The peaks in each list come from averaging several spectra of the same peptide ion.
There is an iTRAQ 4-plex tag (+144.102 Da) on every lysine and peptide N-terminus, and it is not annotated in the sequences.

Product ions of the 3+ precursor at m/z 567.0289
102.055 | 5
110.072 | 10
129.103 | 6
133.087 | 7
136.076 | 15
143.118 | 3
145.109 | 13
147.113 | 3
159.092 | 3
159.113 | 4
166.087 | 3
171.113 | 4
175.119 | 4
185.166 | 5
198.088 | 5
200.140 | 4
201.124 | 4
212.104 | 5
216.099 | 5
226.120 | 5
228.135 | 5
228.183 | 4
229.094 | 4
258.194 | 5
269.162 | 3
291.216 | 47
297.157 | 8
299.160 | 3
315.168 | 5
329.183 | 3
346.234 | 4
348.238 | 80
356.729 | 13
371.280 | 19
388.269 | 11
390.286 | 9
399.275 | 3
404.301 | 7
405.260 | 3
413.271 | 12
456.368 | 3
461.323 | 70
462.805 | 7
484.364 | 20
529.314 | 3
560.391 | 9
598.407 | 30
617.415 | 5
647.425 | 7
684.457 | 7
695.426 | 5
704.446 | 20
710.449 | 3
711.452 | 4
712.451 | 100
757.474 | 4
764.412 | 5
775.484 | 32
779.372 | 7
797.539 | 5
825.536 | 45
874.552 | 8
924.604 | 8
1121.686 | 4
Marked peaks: [(291.216, "y1"), (348.238, "y2"), (461.323, "y3"), (560.391, "y4"), (647.425, "y5"), (704.446, "y6"), (775.484, "y7"), (874.552, "y8"), (258.194, "b1"), (371.280, "b2"), (484.364, "b3"), (598.407, "b4"), (712.451, "b5"), (825.536, "b6"), (924.604, "b7"), (757.474, "y7-18"), (695.426, "b5-17"), (1121.686, "b10-18"), (456.368, "a3"), (684.457, "a5"), (797.539, "a6"), (143.118, "internal-VA-28"), (171.113, "internal-VA"), (198.088, "internal-AGS-18"), (200.140, "internal-IN-28"), (216.099, "internal-AGS"), (228.135, "internal-IN"), (229.094, "internal-NN"), (315.168, "internal-VAGS"), (145.109, "whole tag")]
Candidate sequences:
#1 LLINNLVAGSVIGK (99%)
Formula: C72[13C]6H139N19[15N]2O20
Calculated mass: 1698.0647 Da
Order not fixed by the main ion series: none

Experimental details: Sample source (organism): Plasmodium falciparum. MS2 fragmentation method: HCD.